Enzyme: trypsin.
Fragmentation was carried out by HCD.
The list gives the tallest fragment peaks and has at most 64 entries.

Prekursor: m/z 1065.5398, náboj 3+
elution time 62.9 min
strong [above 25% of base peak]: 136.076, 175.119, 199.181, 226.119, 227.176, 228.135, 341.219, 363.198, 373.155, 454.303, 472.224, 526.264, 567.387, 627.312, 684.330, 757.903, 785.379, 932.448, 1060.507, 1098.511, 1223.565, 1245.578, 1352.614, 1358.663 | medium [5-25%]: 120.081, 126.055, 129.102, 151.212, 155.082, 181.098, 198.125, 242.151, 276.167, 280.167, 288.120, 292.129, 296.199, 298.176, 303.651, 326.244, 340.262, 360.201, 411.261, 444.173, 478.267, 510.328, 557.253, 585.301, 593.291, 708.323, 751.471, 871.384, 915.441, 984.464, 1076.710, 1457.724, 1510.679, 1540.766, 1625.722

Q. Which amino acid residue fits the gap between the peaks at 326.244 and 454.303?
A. Spacing 128.059 -> glutamine (Q), residue mass 128.059.

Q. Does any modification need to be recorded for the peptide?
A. No.

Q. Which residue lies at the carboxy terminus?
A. Arginine, R.

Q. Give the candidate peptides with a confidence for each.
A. LLVQLPLSLVYNSEDSAEYQFTGTYSTR (0.99)

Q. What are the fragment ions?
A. 175.119 y1 +R; 276.167 y2 +T; 363.198 y3 +S; 526.264 y4 +Y; 627.312 y5 +T; 684.330 y6 +G; 785.379 y7 +T; 932.448 y8 +F; 1060.507 y9 +Q; 1223.565 y10 +Y; 1352.614 y11 +E; 1510.679 y13 +SA; 1625.722 y14 +D; 227.176 b2 +LL; 326.244 b3 +V; 454.303 b4 +Q; 567.387 b5 +L; 1076.710 b10; 199.181 a2; 228.135 internal VQ; 242.151 internal QL; 280.167 internal PLS-18; 288.120 internal SAE; 292.129 internal YQ; 298.176 internal PLS; 341.219 internal LVQ; 411.261 internal LPLS; 510.328 internal PLSLV; 120.081 imm F; 136.076 imm Y

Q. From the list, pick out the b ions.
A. b2, b3, b4, b5 and b10.

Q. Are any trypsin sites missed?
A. Zero.

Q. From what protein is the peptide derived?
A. Anaphase-promoting complex subunit 4 (ANAPC4, Q9UJX5, Homo sapiens), residues 665 to 692.